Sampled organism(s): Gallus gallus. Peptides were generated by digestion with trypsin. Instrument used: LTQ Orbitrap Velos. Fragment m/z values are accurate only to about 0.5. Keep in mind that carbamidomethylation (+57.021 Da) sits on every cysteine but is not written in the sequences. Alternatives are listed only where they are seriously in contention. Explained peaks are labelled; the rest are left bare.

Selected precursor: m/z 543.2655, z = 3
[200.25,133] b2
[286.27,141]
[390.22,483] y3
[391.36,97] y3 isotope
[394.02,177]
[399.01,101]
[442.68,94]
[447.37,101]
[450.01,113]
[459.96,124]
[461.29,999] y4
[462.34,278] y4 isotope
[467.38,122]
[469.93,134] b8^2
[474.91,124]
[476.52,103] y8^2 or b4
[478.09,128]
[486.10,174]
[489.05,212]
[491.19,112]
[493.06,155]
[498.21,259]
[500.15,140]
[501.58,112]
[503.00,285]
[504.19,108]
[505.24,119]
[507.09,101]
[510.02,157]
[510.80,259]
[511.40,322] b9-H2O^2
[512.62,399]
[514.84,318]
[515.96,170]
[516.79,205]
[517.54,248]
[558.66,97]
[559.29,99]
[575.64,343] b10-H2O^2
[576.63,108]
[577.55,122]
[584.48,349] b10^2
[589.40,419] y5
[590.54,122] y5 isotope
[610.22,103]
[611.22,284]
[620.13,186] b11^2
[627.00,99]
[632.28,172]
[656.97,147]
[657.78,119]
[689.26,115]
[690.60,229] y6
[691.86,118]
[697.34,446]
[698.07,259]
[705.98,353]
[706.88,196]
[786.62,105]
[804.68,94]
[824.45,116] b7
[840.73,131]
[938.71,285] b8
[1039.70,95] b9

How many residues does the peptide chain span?
14 residues long.

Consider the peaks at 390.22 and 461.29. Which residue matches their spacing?
Measured gap 71.07 versus residue mass 71.04: a match to alanine (A).

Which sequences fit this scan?
1) AKFESNFNTQATNR (0.99)

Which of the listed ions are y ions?
y3, y4, y5 and y6.

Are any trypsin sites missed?
The chain stayed uncut after K2, which makes 1.

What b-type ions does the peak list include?
b2, b7, b8, b9, b10 and b11.